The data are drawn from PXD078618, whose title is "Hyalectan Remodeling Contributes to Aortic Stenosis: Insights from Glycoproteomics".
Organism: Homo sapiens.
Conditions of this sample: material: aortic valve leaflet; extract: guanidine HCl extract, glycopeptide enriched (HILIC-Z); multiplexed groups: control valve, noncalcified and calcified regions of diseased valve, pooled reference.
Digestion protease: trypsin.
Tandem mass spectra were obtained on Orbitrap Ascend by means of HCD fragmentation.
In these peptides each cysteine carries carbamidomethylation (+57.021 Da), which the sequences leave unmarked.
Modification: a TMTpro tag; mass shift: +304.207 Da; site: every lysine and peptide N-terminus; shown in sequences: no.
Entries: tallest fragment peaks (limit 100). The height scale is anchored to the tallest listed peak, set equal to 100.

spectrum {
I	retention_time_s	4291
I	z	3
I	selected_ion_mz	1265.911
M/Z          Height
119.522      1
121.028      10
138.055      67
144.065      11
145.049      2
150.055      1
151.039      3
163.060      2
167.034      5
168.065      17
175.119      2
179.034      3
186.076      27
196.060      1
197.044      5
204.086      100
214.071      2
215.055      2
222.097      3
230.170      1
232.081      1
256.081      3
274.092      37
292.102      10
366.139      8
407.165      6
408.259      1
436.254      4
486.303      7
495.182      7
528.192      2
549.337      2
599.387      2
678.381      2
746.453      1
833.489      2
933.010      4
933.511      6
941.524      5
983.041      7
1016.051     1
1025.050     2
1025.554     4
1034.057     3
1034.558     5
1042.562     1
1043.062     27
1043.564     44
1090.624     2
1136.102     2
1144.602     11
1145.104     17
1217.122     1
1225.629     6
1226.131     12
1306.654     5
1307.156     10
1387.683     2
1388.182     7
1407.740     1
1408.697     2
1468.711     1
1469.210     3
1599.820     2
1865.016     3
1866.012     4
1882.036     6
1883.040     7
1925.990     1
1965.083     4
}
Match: MIEN[Glycan:HexNAc4Hex5NeuAc1]GSLSFLPTLR
Probability: 90%
Mods: an N-glycan of composition HexNAc4Hex5NeuAc1 on N4 | Formula: C151[13C]7H260N24[15N]2O77S | Explained intensity: 79% | Bond coverage: 9 of 13 | Protein: Biglycan (BGN, P21810) | Position in protein: 267-280 | Observed mass: 3794.711 Da | Order not fixed by the main ion series: G5-L7, P11-L13
Fragment ions: HexNAc fragment oxonium 138.06; HexNAc fragment oxonium 144.07; HexNAc-2H2O oxonium 168.07; y1 175.12; HexNAc-H2O oxonium 186.08; HexNAc oxonium 204.09; NeuAc-H2O oxonium 274.09; NeuAc oxonium 292.10; HexHexNAc oxonium 366.14; a1 408.26; b1 436.25; y4 486.30; Hex2HexNAc oxonium 528.19; b2 549.34; y5 599.39; b3 678.38; y6 746.45; y7 833.49; Y0(2+) 941.52; Y1(2+) 1043.06; Y1(2+) 13C 1043.56; y10 1090.62; Y2(2+) 1144.60; Y2(2+) 13C 1145.10; Y3(2+) 1225.63; Y3(2+) 13C 1226.13; Y4(2+) 1306.65; Y4(2+) 13C 1307.16; Y5(2+) 1387.68; Y0 1882.04; Y0 13C 1883.04